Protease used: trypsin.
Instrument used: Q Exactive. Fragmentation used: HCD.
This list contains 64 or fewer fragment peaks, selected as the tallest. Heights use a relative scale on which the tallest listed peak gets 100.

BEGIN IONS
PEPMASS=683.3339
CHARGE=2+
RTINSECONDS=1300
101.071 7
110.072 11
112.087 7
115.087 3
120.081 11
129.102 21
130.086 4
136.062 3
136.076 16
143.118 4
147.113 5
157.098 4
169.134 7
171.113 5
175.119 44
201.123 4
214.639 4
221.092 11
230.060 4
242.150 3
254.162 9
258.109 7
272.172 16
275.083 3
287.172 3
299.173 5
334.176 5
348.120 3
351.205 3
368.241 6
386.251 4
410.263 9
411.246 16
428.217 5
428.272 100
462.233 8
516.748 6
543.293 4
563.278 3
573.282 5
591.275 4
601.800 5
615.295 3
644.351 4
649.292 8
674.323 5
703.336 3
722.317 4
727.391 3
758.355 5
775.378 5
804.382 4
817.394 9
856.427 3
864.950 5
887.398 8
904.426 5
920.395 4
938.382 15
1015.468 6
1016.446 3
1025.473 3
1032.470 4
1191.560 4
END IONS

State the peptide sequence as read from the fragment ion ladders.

The neutral mass of the precursor (m/z 683.3339, 2+) is 1364.653 Da.

y ladder from the C-terminus, baseline water + proton = 19.018:
y1 175.119: +156.101 = R
y3 428.272: +253.153 = a gap that fits P + R (order open)
y4 543.293: +115.021 = D
y5 644.351: +101.058 = T
y6 775.378: +131.027 = M
y7 904.426: +129.048 = E
Difference between MH+ and the last y ion: 461.23 = a gap, left open

Take a proton (1.007) as the start and read the b series from the N-terminus:
b2 221.092: +220.085 = a gap that fits G + Y (order open)
b3 334.176: +113.084 = L/I
b4 462.233: +128.057 = Q
b5 591.275: +129.042 = E
b6 722.317: +131.042 = M
b8 938.382: +216.065 = a gap that fits D + T, or E + S (order open)
Last b -> MH+ - H2O (whole peptide): 409.27 = a gap, left open

These singly charged ions give only part of the sequence: [gap 220.085]LQEMTD[gap 253.153]R. Leu and Ile weigh the same, so both are written L.

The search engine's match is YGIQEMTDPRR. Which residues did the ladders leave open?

- YG: calculated 220.085, observed 220.085
- PR: calculated 253.154, observed 253.153
Calculated mass 1364.651 Da; observed 1364.653 Da.

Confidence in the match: very high, 99%
Peaks accounted for:
| m/z | ion |
|---|---|
| 101.071 | immonium Q |
| 112.087 | immonium R-NH3 |
| 136.076 | immonium Y |
| 143.118 | int. GI-CO |
| 171.113 | int. GI |
| 175.119 | y1 |
| 221.092 | b2 |
| 242.150 | int. IQ |
| 254.162 | int. PR |
| 258.109 | int. QE |
| 299.173 | int. GIQ |
| 334.176 | b3 |
| 348.120 | int. MTD |
| 410.263 | y3-H2O |
| 411.246 | y3-NH3 |
| 428.272 | y3 |
| 462.233 | b4 |
| 516.748 | y8 2+ |
| 543.293 | y4 |
| 563.278 | a5 |
| 573.282 | y9 2+ |
| 591.275 | b5 |
| 601.800 | y10 2+ |
| 644.351 | y5 |
| 674.323 | prec-H2O 2+ |
| 722.317 | b6 |
| 758.355 | y6-NH3 |
| 775.378 | y6 |
| 887.398 | y7-NH3 |
| 904.426 | y7 |
| 938.382 | b8 |
| 1015.468 | y8-NH3 |
| 1191.560 | b10 |